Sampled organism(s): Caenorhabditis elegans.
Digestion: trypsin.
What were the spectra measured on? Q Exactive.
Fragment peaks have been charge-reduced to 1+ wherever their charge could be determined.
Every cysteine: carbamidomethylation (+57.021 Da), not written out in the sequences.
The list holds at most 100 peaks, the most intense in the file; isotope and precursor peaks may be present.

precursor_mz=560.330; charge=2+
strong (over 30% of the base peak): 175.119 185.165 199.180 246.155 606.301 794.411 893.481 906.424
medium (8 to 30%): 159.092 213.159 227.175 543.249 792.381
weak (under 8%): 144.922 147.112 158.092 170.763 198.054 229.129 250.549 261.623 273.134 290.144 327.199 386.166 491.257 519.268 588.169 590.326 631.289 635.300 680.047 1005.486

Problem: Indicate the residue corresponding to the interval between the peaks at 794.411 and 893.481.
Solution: The residue mass of valine (V) is 99.068, which matches the gap of 99.070.

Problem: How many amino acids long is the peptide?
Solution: 10 residues in total.

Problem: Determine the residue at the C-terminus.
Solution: R = arginine.

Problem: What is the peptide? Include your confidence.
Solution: LIVGFVTSQR (confidence 0.99)

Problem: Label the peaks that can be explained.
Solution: 158.092 [y1-NH3], 175.119 [y1], 199.180 [a2], 227.175 [b2], 491.257 [y4], 590.326 [y5], 794.411 [y7], 893.481 [y8]

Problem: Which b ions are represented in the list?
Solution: b2.

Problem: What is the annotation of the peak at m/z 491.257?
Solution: The signal at m/z 491.257 is annotated y4: the last 4 residues (TSQR), charge 1+.

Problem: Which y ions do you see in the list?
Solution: y1, y4, y5, y7 and y8.

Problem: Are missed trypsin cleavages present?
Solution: The peptide contains none.